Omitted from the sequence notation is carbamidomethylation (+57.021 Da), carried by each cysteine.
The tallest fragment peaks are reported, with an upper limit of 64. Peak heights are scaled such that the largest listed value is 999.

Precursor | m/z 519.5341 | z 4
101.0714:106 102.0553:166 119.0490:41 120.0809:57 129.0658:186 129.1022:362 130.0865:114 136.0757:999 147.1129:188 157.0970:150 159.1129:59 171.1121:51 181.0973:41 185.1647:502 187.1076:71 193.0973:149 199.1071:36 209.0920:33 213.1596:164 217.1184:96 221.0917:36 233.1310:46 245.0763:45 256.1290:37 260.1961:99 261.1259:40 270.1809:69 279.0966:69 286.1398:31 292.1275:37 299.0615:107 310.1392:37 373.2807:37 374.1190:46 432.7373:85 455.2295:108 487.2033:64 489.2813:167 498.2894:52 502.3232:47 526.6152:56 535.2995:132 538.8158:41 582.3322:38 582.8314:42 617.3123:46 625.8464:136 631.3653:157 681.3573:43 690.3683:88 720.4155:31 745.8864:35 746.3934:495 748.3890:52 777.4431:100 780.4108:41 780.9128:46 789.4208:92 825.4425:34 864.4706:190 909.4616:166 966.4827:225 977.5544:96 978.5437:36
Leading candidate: VIGVEPTESSVLSGGKPGPHK
Confidence in the match: 99%
PTMs: none | Elemental formula: C91H151N25O30 | Calculated monoisotopic mass: 2074.1059 Da | Mass error: +0.7 ppm | Taxon: Physcomitrium patens | Order taken from the database: V1-I2, V4-E5, P6-T7, G15-K16, P17-H20
Peaks accounted for: 102.06: immonium E, 129.10: y1-H2O, 130.09: y1-NH3, 147.11: y1, 185.16: a2, 213.16: b2, 270.18: b3, 286.14: int(GVE), 432.74: y9^2, 489.28: y10^2, 498.29: b5, 526.62: y16^3, 535.30: y5, 538.82: y11^2, 582.33: y12^2, 582.83: y12^2 iso1, 625.85: y13^2, 681.36: y14-H2O^2, 690.37: y14^2, 720.42: y7, 777.44: y8, 780.41: y16-H2O^2, 780.91: y16-NH3^2, 789.42: y16^2, 825.44: b8, 864.47: y9, 977.55: y10

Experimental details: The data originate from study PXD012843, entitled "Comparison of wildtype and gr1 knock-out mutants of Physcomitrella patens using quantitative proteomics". The sample analysed here came from Physcomitrium patens. Recorded for this sample: material: protonema; treatment: low light; mixed genotypes: wild type background (plastid roGFP2 sensor line) and gr1 knockout. Protease: trypsin. Precursors were fragmented using HCD; instrument: Q Exactive.